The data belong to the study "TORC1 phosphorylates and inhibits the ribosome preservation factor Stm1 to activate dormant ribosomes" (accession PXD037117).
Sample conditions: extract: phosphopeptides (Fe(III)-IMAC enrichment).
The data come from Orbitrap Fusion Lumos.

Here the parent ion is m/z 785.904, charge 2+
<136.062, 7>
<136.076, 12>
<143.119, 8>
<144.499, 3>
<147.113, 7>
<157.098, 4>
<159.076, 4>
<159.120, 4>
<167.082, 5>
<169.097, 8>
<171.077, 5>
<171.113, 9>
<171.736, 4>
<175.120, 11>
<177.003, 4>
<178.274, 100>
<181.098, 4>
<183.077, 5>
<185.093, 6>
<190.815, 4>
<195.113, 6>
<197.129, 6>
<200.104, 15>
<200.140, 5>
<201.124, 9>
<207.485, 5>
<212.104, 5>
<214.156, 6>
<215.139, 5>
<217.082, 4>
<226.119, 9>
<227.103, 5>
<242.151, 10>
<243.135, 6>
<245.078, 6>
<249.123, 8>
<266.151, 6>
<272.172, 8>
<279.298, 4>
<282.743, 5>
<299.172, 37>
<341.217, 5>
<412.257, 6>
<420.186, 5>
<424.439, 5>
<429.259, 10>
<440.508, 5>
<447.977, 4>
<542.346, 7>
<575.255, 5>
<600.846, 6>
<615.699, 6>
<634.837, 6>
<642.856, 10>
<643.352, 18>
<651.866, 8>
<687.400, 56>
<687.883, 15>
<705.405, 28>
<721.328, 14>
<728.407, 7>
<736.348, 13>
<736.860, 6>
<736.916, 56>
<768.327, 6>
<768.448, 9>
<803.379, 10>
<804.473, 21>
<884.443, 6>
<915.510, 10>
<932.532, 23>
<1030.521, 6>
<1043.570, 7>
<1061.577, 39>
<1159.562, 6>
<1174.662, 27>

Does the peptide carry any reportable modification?
Yes, the peptide has phosphorylation on S12.

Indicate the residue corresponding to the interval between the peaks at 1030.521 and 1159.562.
The spacing comes out at 129.041. That corresponds to glutamate (E), residue mass 129.043.

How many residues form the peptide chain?
A total of 13 residues.

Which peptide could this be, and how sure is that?
VAQLEQVYIRGS(ph)K [0.99]

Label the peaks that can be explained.
immonium Y: 136.076
a2: 143.119
y1: 147.113
b2: 171.113
AQ internal: 200.104
QL-CO internal: 214.156
LE-CO internal: 215.139
QL internal: 242.151
LE internal: 243.135
b3: 299.172
b4: 412.257
y4-H3PO4: 429.259
y5-H3PO4: 542.346
b10++: 600.846
y11-H3PO4++: 651.866
y12-H3PO4++: 687.400
y6-H3PO4: 705.405
y12++: 736.348
y12++ iso1: 736.860
prec-H3PO4++: 736.916
b7: 768.448
y6: 803.379
y7-H3PO4: 804.473
y7-H2O: 884.443
y8-H3PO4: 932.532
y8: 1030.521
y9-H3PO4: 1061.577
y9: 1159.562
y10-H3PO4: 1174.662

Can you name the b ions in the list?
b2, b3, b4, b7 and b10.

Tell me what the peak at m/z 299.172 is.
Assignment for m/z 299.172: b3, i.e. the first 3 residues (VAQ), charge 1+.

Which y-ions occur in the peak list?
y1, y6, y8, y9 and y12.